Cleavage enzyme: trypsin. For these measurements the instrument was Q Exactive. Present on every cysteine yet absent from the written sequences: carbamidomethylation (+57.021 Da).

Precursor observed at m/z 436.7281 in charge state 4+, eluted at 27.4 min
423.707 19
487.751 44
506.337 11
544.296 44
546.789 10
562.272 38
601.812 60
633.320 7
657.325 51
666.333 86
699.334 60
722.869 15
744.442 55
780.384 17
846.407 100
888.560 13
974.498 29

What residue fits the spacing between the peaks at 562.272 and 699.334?
The residue matching the gap of 137.062 is histidine (H), residue mass 137.059.

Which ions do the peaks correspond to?
mz,ion
423.71,y_6^2+
487.75,y_7^2+
544.30,y_8^2+
562.27,y_4
601.81,y_9^2+
657.33,y_10-H2O^2+
666.33,y_10^2+
699.33,y_5
722.87,y_11^2+
780.38,y_12^2+
846.41,y_6
974.50,y_7

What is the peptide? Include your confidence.
* AIDLEDIKFHQCVR - 0.99

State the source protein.
AP-1 complex subunit mu-2 (AP1M2, O22715), residues 233 to 246 (shared; other genes: 4).

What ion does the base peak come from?
The ion y_6 gives the peak at m/z 846.407; it corresponds to the last 6 residues (FHQCVR), charge 1+.

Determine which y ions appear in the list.
y4, y5, y6, y7, y8, y9, y10, y11 and y12.

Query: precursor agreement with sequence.
The calculated m/z comes out at 436.7266, for an error of +3.4 ppm.